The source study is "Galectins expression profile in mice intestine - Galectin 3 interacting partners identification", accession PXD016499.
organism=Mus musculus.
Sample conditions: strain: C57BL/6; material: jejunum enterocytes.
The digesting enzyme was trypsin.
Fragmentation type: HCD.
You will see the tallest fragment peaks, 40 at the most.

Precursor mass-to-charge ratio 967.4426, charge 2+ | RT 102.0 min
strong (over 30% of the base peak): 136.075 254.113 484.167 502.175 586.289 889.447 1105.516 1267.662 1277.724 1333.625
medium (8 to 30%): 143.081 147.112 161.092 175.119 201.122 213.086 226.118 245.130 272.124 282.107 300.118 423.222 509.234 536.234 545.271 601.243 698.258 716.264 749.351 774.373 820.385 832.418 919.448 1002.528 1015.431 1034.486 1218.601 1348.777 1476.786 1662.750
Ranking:
1) [+42.0106]-TQDDVDIADVAYYFEK | 85%
Molecular formula: C87H124N18O32
Error: +4.0 ppm
Bonds covered: 13 of 15
Neutral mass: 1932.871 Da
Residues the ladder does not order: T1-Q2, F14-E15
Fragment ions:
136.075: imm Y
147.112: y1
254.113: b2-H2O
272.124: b2
423.222: y3
484.167: b4-H2O
502.175: b4
509.234: y8-NH3^2
586.289: y4
601.243: b5
698.258: b6-H2O
716.264: b6
749.351: y5
774.373: y13^2
820.385: y6
919.448: y7
1015.431: b9
1034.486: y8
1105.516: y9
1218.601: y10
1333.625: y11
1662.750: y14